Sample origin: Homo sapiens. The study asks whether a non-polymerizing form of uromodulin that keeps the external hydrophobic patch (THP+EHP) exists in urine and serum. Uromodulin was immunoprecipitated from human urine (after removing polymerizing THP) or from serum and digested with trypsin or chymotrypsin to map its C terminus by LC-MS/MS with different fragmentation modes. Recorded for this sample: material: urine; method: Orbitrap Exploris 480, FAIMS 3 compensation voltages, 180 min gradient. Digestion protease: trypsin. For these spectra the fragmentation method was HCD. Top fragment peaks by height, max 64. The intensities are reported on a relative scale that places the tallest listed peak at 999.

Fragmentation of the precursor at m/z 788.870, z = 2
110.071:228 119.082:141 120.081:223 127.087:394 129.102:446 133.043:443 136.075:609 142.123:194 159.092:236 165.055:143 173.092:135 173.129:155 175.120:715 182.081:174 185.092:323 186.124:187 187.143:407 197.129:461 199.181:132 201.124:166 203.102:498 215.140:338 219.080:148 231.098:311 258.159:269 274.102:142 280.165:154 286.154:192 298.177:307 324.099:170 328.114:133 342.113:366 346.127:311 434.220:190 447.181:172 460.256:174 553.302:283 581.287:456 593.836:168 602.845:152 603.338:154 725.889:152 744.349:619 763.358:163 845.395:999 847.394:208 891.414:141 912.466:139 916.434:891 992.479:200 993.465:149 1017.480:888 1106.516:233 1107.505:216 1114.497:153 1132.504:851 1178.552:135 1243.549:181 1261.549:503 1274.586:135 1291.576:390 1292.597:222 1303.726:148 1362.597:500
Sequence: VWNANTQWC[Carbamidomethyl]LER
Probability correct: 90%
PTMs: carbamidomethylation on C9
Chemical formula: C69H101N21O20S
Theoretical neutral mass: 1575.7252 Da
Bonds covered: 6 of 11
From protein: Hyaluronidase-1 (HYAL1, Q12794)
Protein positions: 35-46
Order not shown by the fragments: V1-W2, N3-A4, W8-E11
Peak identities:
175.120  y1
763.358  y5
891.414  y6
992.479  y7
1106.516  y8
1291.576  y10
286.154  b2
258.159  a2
133.043  immonium C(cam)
159.092  immonium W